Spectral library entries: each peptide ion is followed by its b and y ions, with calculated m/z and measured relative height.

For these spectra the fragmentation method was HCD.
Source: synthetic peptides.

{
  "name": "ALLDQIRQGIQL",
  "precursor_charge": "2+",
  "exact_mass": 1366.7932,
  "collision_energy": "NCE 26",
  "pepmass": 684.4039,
  "productMz": [132.102,185.128,260.160,298.213,373.245,413.239,430.266,498.285,535.801,541.298,554.827,558.325,592.343,618.857,648.885,654.382,714.426,810.483,827.510,938.542,955.568,995.563,1070.595,1108.647,1183.679,1236.706],
  "y": [7,40,40,12,4,10,5,15,2,17,8,6,10,21,3,11,50,25,24,19,21,25,49,100,30,4],
  "annotation": ["y1","b2","y2","b3","y3","b4","y4","b9^2","y9^2","b5","b10^2","y5","y10^2","b11^2","y11^2","b6","y6","b7","y7","b8","y8","b9","y9","b10","y10","b11"]
}

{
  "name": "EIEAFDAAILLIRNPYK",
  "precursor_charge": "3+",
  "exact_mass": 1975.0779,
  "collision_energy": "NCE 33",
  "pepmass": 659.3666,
  "productMz": [147.113,243.134,508.816,565.358,600.877,636.395,677.373,693.909,767.443,790.457,802.962,867.483,903.541,1016.625,1129.709,1200.746,1386.810],
  "y": [47,32,15,18,32,58,48,82,87,48,73,53,73,100,38,26,18],
  "annotation": ["y1","b2","y8^2","y9^2","y10^2","y11^2","y5","y12^2","y13^2","y6","y14^2","y15^2","y7","y8","y9","y10","y12"]
}

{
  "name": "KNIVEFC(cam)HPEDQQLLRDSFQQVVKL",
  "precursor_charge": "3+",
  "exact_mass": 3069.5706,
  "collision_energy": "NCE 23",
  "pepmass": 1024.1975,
  "productMz": [243.145,260.197,356.229,359.265,455.298,458.334,584.340,731.409,851.486,891.439,908.999,948.551,1004.507,1022.047,1028.498,1062.021,1090.577,1170.592,1179.071,1243.100,1244.126,1307.129,1308.647,1356.664,1358.182,1406.198,1414.724],
  "y": [7,98,28,38,31,11,23,17,82,18,16,13,14,100,42,28,44,28,16,14,46,15,36,53,38,66,11],
  "annotation": ["b2","y2","b3","y3","b4","y4","b5","b6","y14^2","b7","y15^2","y8","b16^2","y17^2","b8","b17^2","y18^2","y19^2","b19^2","b20^2","y20^2","b21^2","y21^2","b22^2","y22^2","b23^2","y23^2"]
}

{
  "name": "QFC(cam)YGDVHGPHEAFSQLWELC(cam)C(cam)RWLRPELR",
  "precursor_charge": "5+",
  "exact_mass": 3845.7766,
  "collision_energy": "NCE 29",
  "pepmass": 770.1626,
  "productMz": [175.119,276.134,288.203,436.165,485.285,514.298,520.275,723.366,734.707,783.730,807.409,844.430,850.423,928.460,947.467,993.154],
  "y": [33,64,100,21,7,8,30,7,14,12,33,12,43,30,59,14],
  "annotation": ["y1","b2","y2","b3","y7^2","y4","y11^3","y10^2","y16^3","y17^3","y18^3","y12^2","y19^3","y21^3","y22^3","y23^3"]
}

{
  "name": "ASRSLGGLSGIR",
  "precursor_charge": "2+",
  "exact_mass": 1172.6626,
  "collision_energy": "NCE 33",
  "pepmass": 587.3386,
  "productMz": [159.076,175.119,288.203,315.172,315.178,345.224,371.714,402.210,415.230,432.257,443.741,508.304,515.294,545.341,551.820,602.362,629.337,659.383,742.421,772.468,829.453,859.500,886.474,999.558],
  "y": [13,100,13,40,40,9,2,8,15,14,5,17,7,6,10,25,12,95,23,41,21,90,53,39],
  "annotation": ["b2","y1","y2","b7^2","b3","y3","b8^2","b4","b9^2","y4","b10^2","y10^2","b5","y5","y11^2","y6","b7","y7","b8","y8","b9","y9","b10","b11"]
}

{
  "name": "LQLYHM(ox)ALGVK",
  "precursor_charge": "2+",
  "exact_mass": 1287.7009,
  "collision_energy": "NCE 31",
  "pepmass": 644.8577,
  "productMz": [147.113,242.150,244.166,246.181,303.203,355.234,386.213,416.287,437.218,467.744,487.324,518.297,522.271,524.286,588.316,634.359,655.356,771.418,802.392,873.429,934.482,986.513,1043.534,1047.566,1142.603,1175.624],
  "y": [24,100,1,4,16,28,9,7,2,8,10,3,1,24,14,15,6,32,6,6,34,6,10,44,5,1],
  "annotation": ["y1","b2","y5^2","y2","y3","b3","y7^2","y4","b7^2","y8^2","y5","b4","b9^2","y9^2","y10^2","y6","b5","y7","b6","b7","y8","b8","b9","y9","b10","y10"]
}

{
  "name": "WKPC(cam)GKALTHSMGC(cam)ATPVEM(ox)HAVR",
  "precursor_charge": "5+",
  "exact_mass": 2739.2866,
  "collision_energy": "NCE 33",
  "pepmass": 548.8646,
  "productMz": [158.094,175.119,241.645,253.132,274.187,315.182,318.832,345.224,379.194,379.684,393.875,422.885,429.219,477.745,482.283,492.225,528.269,538.916,562.595,563.787,566.922,596.278,629.319,633.824,638.299,643.803,672.313,699.344,737.834,757.381,758.361,781.350,807.871,843.389,857.430,893.913,954.483,1055.530],
  "y": [2,20,12,2,11,13,10,23,4,5,9,15,7,100,34,4,20,8,5,4,3,11,17,6,5,3,15,6,11,4,39,5,10,11,13,5,50,5],
  "annotation": ["b2^2","y1","y4^2","b6^3","y2","b2","y8^3","y3","b6^2","y6^2","b10^3","b11^3","y7^2","y8^2","y4","y13^3","y9^2","b14^3","b15^3","y10^2","y15^3","b16^3","y5","b11^2","y17^3","y11^2","y12^2","b12^2","y13^2","b6","y6","y14^2","b14^2","b15^2","y7","b16^2","y8","y9"]
}

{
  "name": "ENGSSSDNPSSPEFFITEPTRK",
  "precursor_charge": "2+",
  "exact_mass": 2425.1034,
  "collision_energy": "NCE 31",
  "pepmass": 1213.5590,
  "productMz": [244.093,301.114,501.314,630.357,677.237,682.864,731.405,791.280,818.422,844.489,875.444,932.957,976.473,991.557,1019.989,1062.397,1092.016,1138.625,1149.038,1267.668,1364.721,1451.753,1538.785,1635.838,1749.881,1864.908,1951.940],
  "y": [3,3,56,17,12,4,34,11,21,25,18,5,7,20,8,4,14,18,7,4,100,30,10,76,12,6,5],
  "annotation": ["b2","b3","y4","y5","b7","y11^2","y6","b8","y14^2","y7","y15^2","y16^2","y17^2","y8","y18^2","b11","y20^2","y9","y21^2","y10","y11","y12","y13","y14","y15","y16","y17"]
}

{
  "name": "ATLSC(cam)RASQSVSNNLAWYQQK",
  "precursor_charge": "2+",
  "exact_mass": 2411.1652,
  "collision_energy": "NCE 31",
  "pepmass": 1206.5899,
  "productMz": [147.113,275.171,403.230,566.293,689.340,738.847,752.373,760.377,795.389,823.410,830.907,847.409,923.947,936.494,975.468,1005.479,1050.537,1062.500,1069.508,1120.547,1161.568,1164.580,1248.600,1251.612,1362.643,1476.686,1589.770,1660.807,1846.886],
  "y": [6,38,34,100,18,24,87,10,34,46,15,10,8,11,26,6,5,12,6,8,49,9,14,25,13,24,39,77,37],
  "annotation": ["y1","y2","y3","y4","b6","b14^2","y5","b7","b15^2","y6","b16^2","b8","b17^2","y7","b9","b18^2","y8","b10","b19^2","y19^2","b11","y9","b12","y10","b13","b14","b15","b16","b17"]
}

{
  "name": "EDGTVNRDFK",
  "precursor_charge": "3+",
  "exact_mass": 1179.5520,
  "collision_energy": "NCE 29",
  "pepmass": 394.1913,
  "productMz": [147.113,245.077,294.181,340.180,389.714,409.208,440.238,468.749,526.262,565.309,679.352,778.421],
  "y": [45,1,100,16,32,2,10,22,7,2,26,14],
  "annotation": ["y1","b2","y2","y5^2","y6^2","y3","y7^2","y8^2","y9^2","y4","y5","y6"]
}

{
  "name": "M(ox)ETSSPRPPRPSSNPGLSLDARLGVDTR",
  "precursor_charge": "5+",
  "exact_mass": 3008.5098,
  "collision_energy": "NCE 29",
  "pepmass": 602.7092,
  "productMz": [175.119,276.167,277.085,378.133,444.257,490.607,501.770,547.283,558.312,565.602,578.282,601.828,632.307,658.370,686.881,708.344,735.407,735.729,770.862,820.114,847.899,904.441],
  "y": [5,100,9,2,80,7,8,3,6,5,2,25,3,9,8,4,6,3,8,13,7,4],
  "annotation": ["y1","y2","b2","b3","y8^2","y14^3","y9^2","y5","y10^2","b16^3","b10^2","y11^2","b18^3","y12^2","y13^2","b20^3","y14^2","y21^3","b14^2","y23^3","b16^2","b17^2"]
}